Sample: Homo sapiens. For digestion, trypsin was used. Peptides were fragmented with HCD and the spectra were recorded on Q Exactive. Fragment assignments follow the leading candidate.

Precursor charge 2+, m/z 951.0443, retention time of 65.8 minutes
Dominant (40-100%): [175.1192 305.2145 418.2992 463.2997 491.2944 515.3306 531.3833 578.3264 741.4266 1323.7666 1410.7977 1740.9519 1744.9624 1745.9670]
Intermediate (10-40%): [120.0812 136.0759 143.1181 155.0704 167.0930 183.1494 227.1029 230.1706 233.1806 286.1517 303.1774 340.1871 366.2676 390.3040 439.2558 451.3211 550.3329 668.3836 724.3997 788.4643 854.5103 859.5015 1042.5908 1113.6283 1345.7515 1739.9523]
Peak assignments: 175.1192 (y1), 227.1029 (internal PE), 286.1517 (y2-NH3), 303.1774 (y2), 305.2145 (whole tag), 340.1871 (internal LPE), 439.2558 (internal PELV), 463.2997 (a1), 491.2944 (b1), 515.3306 (y4), 550.3329 (a2), 578.3264 (b2), 724.3997 (y6-NH3), 741.4266 (y6), 788.4643 (b4), 854.5103 (y7), 859.5015 (b5), 1042.5908 (y9), 1113.6283 (y10), 1323.7666 (y12), 1410.7977 (y13)
Best candidate: [+304.2071]-WSPIASTLPELVQR 0.99
Mods: a TMTpro tag on the N-terminus
Calculated monoisotopic mass: 1900.0743 Da
Source protein: Dynactin subunit 2 (DCTN2, Q13561)
Residues: 319-332
Protein's organism: Homo sapiens
Precursor neutral mass: 1900.074 Da